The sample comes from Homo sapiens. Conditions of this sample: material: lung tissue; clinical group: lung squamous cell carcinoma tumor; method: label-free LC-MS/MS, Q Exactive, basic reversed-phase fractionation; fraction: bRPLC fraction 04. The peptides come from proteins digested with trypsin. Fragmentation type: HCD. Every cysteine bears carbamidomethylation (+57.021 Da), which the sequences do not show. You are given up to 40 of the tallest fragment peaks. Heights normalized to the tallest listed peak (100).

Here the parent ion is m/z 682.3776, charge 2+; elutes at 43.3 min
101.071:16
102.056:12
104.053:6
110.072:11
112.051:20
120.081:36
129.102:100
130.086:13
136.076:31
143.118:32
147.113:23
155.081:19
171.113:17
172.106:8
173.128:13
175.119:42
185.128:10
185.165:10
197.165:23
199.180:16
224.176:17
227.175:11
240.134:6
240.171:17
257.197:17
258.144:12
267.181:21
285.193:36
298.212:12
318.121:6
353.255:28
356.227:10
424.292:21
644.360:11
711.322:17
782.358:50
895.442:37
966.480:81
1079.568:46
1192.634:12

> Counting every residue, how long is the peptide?
Number of residues: 11.

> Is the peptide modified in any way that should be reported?
Yes, the peptide has carbamylation on the N-terminus.

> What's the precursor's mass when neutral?
Subtract 1.00728 from the m/z and multiply the result by 2: 1362.741 Da.

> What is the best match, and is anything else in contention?
(+43.01)-KIIAIANYVCR, high

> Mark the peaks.
136.076 immonium Y, 172.106 b1, 175.119 y1, 185.128 internal IA, 199.180 internal II-CO, 227.175 internal II, 257.197 a2, 267.181 b2-H2O, 285.193 b2, 298.212 internal IIA, 318.121 y2-NH3, 711.322 y5, 782.358 y6, 895.442 y7, 966.480 y8, 1079.568 y9, 1192.634 y10

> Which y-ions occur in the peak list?
y1, y5, y6, y7, y8, y9 and y10.

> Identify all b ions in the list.
b1 and b2.